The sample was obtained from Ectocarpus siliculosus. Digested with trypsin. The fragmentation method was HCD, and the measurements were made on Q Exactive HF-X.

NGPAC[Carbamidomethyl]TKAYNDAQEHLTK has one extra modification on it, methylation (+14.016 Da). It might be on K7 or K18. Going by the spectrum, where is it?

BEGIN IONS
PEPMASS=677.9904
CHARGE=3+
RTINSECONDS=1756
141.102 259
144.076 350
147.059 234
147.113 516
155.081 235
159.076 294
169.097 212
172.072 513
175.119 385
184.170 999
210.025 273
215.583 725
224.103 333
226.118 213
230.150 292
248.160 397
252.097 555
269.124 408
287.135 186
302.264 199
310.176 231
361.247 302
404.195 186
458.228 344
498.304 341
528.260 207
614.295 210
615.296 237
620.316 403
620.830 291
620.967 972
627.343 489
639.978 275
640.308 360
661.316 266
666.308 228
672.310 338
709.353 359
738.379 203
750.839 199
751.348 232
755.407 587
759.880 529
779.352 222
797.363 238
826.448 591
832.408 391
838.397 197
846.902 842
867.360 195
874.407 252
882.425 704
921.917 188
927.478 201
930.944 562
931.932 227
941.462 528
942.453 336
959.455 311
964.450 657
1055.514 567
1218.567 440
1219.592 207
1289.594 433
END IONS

With the modification on K7 there is a fit to y6 at 755.407, y7 at 826.448 and y9 at 1055.514; with it on K18 there is not. K7 carries the modification: NGPAC[Carbamidomethyl]TK[Methyl]AYNDAQEHLTK.

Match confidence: firm, 99%
Fragment matches: 620.97 y16(3+), 846.90 y14(2+), 882.43 y15(2+), 826.45 y7, 755.41 y6, 1055.51 y9, 930.94 y16(2+), 252.10 b3-NH3, 941.46 y8, 147.11 y1, 172.07 b2, 627.34 y5, 1218.57 y10, 1289.59 y11, 269.12 b3, 248.16 y2, 640.31 y17(3+) iso1, 144.08 a2, 498.30 y4, 672.31 prec-NH3(3+), 959.46 y17(2+), 361.25 y3, 230.15 y2-H2O, 639.98 y17(3+), 141.10 PA-CO internal, 797.36 b8-NH3, 155.08 GP internal, 226.12 GPA internal, 169.10 PA internal, 528.26 y9(2+), 738.38 y6-NH3, 838.40 y14-NH3(2+), 404.20 C[Carbamidomethyl]TK[Methyl] internal